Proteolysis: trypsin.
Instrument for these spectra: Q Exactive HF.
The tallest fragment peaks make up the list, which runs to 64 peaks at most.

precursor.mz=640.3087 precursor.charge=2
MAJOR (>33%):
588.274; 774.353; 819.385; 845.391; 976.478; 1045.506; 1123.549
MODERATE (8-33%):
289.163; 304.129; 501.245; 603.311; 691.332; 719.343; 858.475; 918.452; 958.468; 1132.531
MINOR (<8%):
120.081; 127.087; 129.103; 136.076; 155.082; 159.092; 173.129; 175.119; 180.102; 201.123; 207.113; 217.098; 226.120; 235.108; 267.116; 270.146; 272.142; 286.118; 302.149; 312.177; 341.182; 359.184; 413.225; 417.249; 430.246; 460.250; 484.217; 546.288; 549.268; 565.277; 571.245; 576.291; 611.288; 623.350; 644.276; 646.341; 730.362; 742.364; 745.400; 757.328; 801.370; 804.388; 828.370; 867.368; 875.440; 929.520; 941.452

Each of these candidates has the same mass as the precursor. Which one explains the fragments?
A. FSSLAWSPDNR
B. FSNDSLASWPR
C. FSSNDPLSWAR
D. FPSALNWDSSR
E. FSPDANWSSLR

A, sequence FSSLAWSPDNR. Matching the b and y ions to the spectrum gives 10 for A, 4 for B, 5 for C, 2 for D and 4 for E.

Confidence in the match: 0.99
Labelled peaks:
imm F	120.081
imm W	159.092
int. SL-CO	173.129
y1	175.119
int. SL	201.123
a2	207.113
b2-H2O	217.098
b2	235.108
y2	289.163
b3-H2O	304.129
y4-NH3	484.217
y4	501.245
y5-NH3	571.245
y5	588.274
y6-NH3	757.328
y6	774.353
y7-NH3	828.370
y7	845.391
y8-NH3	941.452
y8	958.468
y9	1045.506
y10	1132.531
Likely co-fragmented peptide: GPFGVTDADLER (2+, m/z 638.82): b2 155.082, b3 302.149, y3 417.249, y5 603.311, y7 819.385, y8 918.452